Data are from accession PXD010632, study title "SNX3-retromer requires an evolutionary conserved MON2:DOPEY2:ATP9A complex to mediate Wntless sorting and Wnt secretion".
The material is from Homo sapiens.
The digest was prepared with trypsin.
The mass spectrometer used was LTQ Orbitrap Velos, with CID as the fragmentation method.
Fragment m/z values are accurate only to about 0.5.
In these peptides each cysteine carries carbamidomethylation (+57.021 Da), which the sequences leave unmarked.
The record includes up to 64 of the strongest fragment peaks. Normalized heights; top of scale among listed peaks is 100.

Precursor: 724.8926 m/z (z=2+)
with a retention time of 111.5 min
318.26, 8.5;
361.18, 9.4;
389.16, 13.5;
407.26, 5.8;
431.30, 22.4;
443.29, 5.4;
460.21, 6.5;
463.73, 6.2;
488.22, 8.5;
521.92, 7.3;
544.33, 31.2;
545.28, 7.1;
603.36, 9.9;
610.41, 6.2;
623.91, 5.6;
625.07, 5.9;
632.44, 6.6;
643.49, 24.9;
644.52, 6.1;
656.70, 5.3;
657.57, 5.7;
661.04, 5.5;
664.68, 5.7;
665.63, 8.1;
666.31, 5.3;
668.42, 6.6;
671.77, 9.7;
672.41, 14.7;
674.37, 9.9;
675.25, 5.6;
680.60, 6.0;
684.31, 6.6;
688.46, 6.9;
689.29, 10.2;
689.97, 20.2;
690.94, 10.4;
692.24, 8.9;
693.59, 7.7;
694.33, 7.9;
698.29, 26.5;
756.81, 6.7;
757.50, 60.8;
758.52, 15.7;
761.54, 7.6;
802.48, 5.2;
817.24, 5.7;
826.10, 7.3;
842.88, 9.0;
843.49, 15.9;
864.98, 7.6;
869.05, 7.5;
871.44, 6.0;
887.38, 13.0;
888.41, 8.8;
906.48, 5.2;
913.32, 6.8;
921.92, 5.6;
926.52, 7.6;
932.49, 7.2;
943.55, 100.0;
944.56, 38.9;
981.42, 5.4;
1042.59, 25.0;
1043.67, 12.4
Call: ENYVWNVLLHR(+6)
Match confidence: 99%
Modified residues: a heavy SILAC label on R11; Elemental formula: C61[13C]6H99N19O17; Cleavages seen: 8 of 10; Protein match: Golgi-specific brefeldin A-resistance guanine nucleotide exchange factor 1 (GBF1, Q92538); Position in protein: 897-907; Protein's organism: Homo sapiens; Neutral mass: 1447.771 Da; Residues whose order the peaks leave open: E1-N2, H10-R11
Labelled peaks: 318.26 (y2 +HR(+6)), 431.30 (y3 +L), 544.33 (y4 +L), 643.49 (y5 +V), 757.50 (y6 +N), 943.55 (y7 +W), 1042.59 (y8 +V), 521.92 (y8++), 603.36 (y9++ +Y), 407.26 (b3 +ENY), 692.24 (b5 +VW), 926.52 (y7-NH3), 389.16 (b3-H2O), 488.22 (b4-H2O), 674.37 (b5-H2O), 887.38 (b7-H2O), 545.28 (y4 13C), 644.52 (y5 13C), 758.52 (y6 13C), 944.56 (y7 13C), 1043.67 (y8 13C)